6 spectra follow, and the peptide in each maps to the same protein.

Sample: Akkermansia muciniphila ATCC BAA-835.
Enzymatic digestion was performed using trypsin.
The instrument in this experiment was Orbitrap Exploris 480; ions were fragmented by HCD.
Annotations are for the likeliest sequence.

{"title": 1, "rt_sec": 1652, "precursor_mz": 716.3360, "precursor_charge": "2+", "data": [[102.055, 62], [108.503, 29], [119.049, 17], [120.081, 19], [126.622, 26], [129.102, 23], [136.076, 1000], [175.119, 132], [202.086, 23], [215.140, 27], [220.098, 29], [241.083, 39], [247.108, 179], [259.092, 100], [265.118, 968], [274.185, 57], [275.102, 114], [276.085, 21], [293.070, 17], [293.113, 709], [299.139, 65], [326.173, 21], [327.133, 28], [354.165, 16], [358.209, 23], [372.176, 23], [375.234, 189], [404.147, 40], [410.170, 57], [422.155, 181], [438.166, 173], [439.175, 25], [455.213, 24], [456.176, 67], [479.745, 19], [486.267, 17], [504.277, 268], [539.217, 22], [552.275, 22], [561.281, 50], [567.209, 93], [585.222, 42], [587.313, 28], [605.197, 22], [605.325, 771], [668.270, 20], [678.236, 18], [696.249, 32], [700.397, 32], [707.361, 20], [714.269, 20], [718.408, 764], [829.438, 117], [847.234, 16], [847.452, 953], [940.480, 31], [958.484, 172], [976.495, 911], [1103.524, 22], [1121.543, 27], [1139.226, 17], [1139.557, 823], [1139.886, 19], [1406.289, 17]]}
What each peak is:
- y1 +R, 175.119
- y2 +V, 274.185
- y3 +T, 375.234
- y4 +E, 504.277
- y5 +T, 605.325
- y6 +L, 718.408
- y7 +E, 847.452
- y8 +E, 976.495
- y9 +Y, 1139.557
- b2 +EY, 293.113
- b3 +Y, 456.176
- b4 +E, 585.222
- y3-17, 358.209
- y4-18, 486.267
- y5-18, 587.313
- y6-18, 700.397
- y7-18, 829.438
- y8-18, 958.484
- y8-18^2+, 479.745
- y9-18, 1121.543
- y9-18^2+, 561.281
- b2-18, 275.102
- b3-18, 438.166
- b4-18, 567.209
- b5-18, 696.249
- a1, 102.055
- a2, 265.118
- internal LT, 215.140
- internal EE-18, 241.083
- internal EE, 259.092
- internal YY-28, 299.139
- internal YY, 327.133
- internal EEL-18, 354.165
- internal EEL, 372.176
- internal YEE-18, 404.147
- internal YEE, 422.155
- imm(Y), 136.076
Possible identities:
#1 EYYEELTETVR [very strong]

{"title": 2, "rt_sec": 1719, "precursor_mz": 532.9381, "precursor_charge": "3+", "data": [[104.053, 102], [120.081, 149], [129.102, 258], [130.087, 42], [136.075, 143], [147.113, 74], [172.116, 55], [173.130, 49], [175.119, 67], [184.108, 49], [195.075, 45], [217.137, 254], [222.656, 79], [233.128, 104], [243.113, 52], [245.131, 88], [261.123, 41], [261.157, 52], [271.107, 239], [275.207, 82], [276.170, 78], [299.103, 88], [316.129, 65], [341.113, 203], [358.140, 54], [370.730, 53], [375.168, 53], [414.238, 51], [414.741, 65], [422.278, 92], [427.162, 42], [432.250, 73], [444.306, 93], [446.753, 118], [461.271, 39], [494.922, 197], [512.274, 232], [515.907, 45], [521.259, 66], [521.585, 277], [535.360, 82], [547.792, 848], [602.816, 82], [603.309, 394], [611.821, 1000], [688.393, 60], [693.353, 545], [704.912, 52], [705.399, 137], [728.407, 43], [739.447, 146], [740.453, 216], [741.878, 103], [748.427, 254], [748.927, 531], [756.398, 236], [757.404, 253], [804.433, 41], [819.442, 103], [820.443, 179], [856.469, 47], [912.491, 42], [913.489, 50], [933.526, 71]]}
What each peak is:
- y1 +R, 175.119
- y3 +RL, 444.306
- y3^2+, 222.656
- y7^2+, 446.753
- y8^2+ +M, 512.274
- y9^2+ +A, 547.792
- y10^2+ +Q, 611.821
- y11^2+ +Y, 693.353
- y12^2+ +P, 741.878
- y12^3+, 494.922
- b3 +NPY, 375.168
- y6-17, 804.433
- y10-18^2+, 602.816
- y10-17^2+, 603.309
- b2-17, 195.075
- b3-17, 358.140
- a2, 184.108
- internal PY-28, 233.128
- internal PY, 261.123
- imm(M), 104.053
- imm(Y), 136.075
Possible identities:
#1 NPYQAMAVYDRLR [very strong]
Probable co-eluting peptide: VSDRLAGGVGFLFKK, charge 3, m/z 531.98; its peaks: y1 147.113, y2 275.207, y3 422.278, y4 535.360, y6 739.447, b8 756.398, b10 912.491

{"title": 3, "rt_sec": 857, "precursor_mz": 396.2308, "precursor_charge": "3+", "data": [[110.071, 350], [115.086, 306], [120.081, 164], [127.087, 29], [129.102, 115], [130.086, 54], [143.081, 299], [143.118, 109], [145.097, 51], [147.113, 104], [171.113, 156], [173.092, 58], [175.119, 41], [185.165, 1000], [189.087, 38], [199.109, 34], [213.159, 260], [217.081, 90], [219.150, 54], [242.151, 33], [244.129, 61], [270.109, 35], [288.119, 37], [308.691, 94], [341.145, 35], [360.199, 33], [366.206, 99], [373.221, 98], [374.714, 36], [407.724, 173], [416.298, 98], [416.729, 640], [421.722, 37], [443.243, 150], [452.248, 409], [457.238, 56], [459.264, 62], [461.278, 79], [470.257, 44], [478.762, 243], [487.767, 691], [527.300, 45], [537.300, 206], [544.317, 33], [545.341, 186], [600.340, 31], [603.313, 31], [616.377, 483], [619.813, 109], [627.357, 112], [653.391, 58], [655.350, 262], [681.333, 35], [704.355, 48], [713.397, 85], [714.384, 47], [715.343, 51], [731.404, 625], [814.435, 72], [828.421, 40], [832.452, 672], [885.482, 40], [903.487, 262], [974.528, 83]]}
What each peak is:
- y1 +K, 147.113
- y3 +RL, 416.298
- y4 +E, 545.341
- y5 +A, 616.377
- y5^2+, 308.691
- y6 +D, 731.404
- y6^2+, 366.206
- y7 +T, 832.452
- y7^2+, 416.729
- y8 +A, 903.487
- y8^2+, 452.248
- y9 +A, 974.528
- y9^2+, 487.767
- y10^2+ +V, 537.300
- b2 +LV, 213.159
- y1-18, 129.102
- y1-17, 130.086
- y6-18, 713.397
- y6-17, 714.384
- y7-18, 814.435
- y7-18^2+, 407.724
- y8-18, 885.482
- y8-18^2+, 443.243
- y9-18^2+, 478.762
- a2, 185.165
- internal AA-28, 115.086
- internal AA, 143.081
- internal VA-28, 143.118
- internal AT-28, 145.097
- internal VA, 171.113
- internal AT, 173.092
- internal TD-28, 189.087
- internal TD, 217.081
- internal VAA, 242.151
- internal AAT, 244.129
- internal ATD-18, 270.109
- internal ATD, 288.119
Possible identities:
#1 LVAATDAERLK [very strong]

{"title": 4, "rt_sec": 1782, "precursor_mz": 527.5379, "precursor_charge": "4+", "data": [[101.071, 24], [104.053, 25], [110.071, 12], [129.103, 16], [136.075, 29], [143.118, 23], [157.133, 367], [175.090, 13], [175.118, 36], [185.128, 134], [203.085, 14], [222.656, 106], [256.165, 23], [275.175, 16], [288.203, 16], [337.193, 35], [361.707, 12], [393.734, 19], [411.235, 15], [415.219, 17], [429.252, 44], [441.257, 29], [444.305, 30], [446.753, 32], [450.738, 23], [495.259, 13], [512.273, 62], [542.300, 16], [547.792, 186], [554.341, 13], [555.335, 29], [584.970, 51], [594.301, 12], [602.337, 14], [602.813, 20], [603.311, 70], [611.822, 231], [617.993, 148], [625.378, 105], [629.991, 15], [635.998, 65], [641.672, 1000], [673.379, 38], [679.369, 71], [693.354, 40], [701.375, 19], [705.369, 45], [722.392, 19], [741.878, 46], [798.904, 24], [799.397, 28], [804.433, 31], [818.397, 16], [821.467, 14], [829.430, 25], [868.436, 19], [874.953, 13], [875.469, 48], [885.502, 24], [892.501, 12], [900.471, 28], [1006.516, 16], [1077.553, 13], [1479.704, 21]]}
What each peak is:
- y1 +R, 175.118
- y2 +L, 288.203
- y3 +R, 444.305
- y3^2+, 222.656
- y5 +YD, 722.392
- y6 +V, 821.467
- y6^2+, 411.235
- y7 +A, 892.501
- y7^2+, 446.753
- y8^2+ +M, 512.273
- y9^2+ +A, 547.792
- y10^2+ +Q, 611.822
- y11^2+ +Y, 693.354
- y12^2+ +P, 741.878
- y13^2+ +N, 798.904
- y14^3+ +R, 584.970
- y15^3+ +V, 617.993
- y16^3+ +A, 641.672
- y17^3+ +L, 679.369
- b2 +AL, 185.128
- b3 +A, 256.165
- b6 +VRN, 625.378
- b8 +PY, 885.502
- y4-17, 542.300
- y5-17, 705.369
- y6-17, 804.433
- y7-17, 875.469
- y8-17, 1006.516
- y9-17, 1077.553
- y10-18^2+, 602.813
- y10-17^2+, 603.311
- y14-17^2+, 868.436
- a2, 157.133
- internal AM-28, 175.090
- internal AM, 203.085
- internal AVRN, 441.257
- imm(Q), 101.071
- imm(M), 104.053
- imm(Y), 136.075
Possible identities:
#1 ALAVRNPYQAMAVYDRLR [very strong]

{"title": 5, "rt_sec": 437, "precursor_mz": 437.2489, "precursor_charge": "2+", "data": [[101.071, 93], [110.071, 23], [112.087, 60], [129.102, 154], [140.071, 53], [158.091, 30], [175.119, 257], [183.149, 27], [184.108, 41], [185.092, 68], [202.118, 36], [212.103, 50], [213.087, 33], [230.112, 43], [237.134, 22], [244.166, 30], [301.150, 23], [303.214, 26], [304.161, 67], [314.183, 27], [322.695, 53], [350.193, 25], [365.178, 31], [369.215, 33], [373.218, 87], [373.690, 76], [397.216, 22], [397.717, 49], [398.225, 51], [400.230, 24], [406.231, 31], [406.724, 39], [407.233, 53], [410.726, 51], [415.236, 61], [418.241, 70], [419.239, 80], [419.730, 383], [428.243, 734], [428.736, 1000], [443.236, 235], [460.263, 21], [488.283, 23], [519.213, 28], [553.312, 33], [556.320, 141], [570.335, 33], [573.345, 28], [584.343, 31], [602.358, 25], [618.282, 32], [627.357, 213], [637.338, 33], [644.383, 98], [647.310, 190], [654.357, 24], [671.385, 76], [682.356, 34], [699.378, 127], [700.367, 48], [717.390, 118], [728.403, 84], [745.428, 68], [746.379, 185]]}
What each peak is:
- y1 +R, 175.119
- y2 +E, 304.161
- y3 +R, 460.263
- y4 +I, 573.345
- y5 +A, 644.383
- y5^2+, 322.695
- y6 +T, 745.428
- y6^2+, 373.218
- b2 +QT, 230.112
- b3 +A, 301.150
- b5 +IR, 570.335
- b6 +E, 699.378
- b6^2+, 350.193
- y1-17, 158.091
- y3-17, 443.236
- y4-17, 556.320
- y5-17, 627.357
- y5-17^2+, 314.183
- y6-17, 728.403
- b2-18, 212.103
- b2-17, 213.087
- b5-17, 553.312
- b6-17, 682.356
- a1, 101.071
- a2, 202.118
- a6, 671.385
- parent-18^2+, 428.243
- parent-17^2+, 428.736
- imm(R-17), 112.087
Possible identities:
#1 QTAIRER [very strong]

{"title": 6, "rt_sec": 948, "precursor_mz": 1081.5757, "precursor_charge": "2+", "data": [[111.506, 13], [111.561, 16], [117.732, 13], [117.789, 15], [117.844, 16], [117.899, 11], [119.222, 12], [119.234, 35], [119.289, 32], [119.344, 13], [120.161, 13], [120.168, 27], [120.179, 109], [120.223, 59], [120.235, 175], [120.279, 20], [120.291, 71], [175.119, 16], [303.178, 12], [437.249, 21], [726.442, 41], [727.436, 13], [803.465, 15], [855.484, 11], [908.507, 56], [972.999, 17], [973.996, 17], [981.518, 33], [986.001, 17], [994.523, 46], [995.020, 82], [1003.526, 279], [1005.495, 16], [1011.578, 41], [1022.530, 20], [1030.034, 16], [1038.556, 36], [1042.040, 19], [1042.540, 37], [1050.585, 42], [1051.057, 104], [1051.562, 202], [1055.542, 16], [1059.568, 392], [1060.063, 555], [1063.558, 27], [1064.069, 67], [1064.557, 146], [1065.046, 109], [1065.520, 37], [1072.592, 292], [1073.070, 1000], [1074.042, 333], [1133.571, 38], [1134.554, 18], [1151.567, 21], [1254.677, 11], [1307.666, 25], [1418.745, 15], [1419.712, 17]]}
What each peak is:
- y1 +R, 175.119
- y3 +VY, 437.249
- y8, 1022.530
- y9 +E, 1151.567
- y10 +R, 1307.666
- y16^2+, 1003.526
- b6, 726.442
- b7 +E, 855.484
- b8 +R, 1011.578
- b10 +EN, 1254.677
- b16^2+, 994.523
- y8-17, 1005.495
- y9-18, 1133.571
- y9-17, 1134.554
- y11-17, 1419.712
- y16-17^2+, 995.020
- b16-17^2+, 986.001
- parent-17^2+, 1073.070
Possible identities:
#1 RQTAIRERENQLTEVYR [very strong]

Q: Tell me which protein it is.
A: Uncharacterized protein (Amuc_1473, B2UL22).

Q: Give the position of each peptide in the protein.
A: ALAVRNPYQAMAVYDRLR (168-185), NPYQAMAVYDRLR (173-185), RQTAIRERENQLTEVYR (258-274), QTAIRER (259-265), LVAATDAERLK (303-313), EYYEELTETVR (356-366).

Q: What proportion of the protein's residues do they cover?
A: The protein has 408 residues and they cover 57 of them (14%).